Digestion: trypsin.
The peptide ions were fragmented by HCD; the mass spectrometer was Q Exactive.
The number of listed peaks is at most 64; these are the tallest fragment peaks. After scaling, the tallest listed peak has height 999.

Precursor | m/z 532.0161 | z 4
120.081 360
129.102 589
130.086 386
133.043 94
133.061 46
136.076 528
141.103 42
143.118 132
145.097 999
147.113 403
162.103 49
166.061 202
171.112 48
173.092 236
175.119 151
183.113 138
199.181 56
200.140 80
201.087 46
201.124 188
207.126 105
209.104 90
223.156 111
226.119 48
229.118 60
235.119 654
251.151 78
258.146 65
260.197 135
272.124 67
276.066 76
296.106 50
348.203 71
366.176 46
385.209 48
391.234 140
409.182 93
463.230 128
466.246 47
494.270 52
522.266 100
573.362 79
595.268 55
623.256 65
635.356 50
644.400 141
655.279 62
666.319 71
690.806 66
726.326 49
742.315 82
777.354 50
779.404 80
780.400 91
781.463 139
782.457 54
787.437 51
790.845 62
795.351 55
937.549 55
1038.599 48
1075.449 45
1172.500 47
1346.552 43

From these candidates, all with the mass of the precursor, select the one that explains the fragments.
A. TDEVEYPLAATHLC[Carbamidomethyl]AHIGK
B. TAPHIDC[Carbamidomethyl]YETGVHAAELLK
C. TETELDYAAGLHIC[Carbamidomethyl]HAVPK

B: TAPHIDC[Carbamidomethyl]YETGVHAAELLK.

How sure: 99%
Annotated peaks: y1-H2O 129.102; y1-NH3 130.086; C(cam) immonium 133.043; Y immonium 136.076; a2 145.097; y1 147.113; b2 173.092; internal-TGV 258.146; y2 260.197; internal-AAE 272.124; internal-PHI 348.203; internal-HID 366.176; internal-AAEL 385.209; y7²⁺ 391.234; internal-HAAE 409.182; internal-PHID 463.230; y5 573.362; y6 644.400; y7 781.463; b7 795.351; y9 937.549; y10 1038.599